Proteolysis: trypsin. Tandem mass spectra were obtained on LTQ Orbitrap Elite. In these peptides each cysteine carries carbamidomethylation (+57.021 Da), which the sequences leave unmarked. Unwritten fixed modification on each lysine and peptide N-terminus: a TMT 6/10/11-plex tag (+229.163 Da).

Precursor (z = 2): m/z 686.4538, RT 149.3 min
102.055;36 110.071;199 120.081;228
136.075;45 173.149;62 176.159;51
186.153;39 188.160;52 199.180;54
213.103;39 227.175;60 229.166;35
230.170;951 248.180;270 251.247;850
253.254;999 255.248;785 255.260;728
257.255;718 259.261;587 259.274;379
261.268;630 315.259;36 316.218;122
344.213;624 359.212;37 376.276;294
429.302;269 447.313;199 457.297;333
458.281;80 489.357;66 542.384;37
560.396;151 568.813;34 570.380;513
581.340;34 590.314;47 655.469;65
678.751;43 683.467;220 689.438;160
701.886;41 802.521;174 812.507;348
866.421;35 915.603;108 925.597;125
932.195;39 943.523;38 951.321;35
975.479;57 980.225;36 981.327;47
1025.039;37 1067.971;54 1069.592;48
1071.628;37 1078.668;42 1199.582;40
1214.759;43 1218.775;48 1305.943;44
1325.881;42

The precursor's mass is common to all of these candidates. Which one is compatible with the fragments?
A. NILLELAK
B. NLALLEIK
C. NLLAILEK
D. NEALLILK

Answer: A
Matched b and y ions per candidate: 12 for A, 5 for B, 6 for C and 3 for D.

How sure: secure
Ion assignments: [(102.06, "imm. E"), (230.17, "intact tag"), (316.22, "a_1"), (344.21, "b_1"), (376.28, "y_1"), (429.30, "a_2"), (447.31, "y_2"), (457.30, "b_2"), (542.38, "a_3"), (560.40, "y_3"), (570.38, "b_3"), (655.47, "a_4"), (683.47, "b_4"), (689.44, "y_4"), (802.52, "y_5"), (812.51, "b_5"), (915.60, "y_6"), (925.60, "b_6")]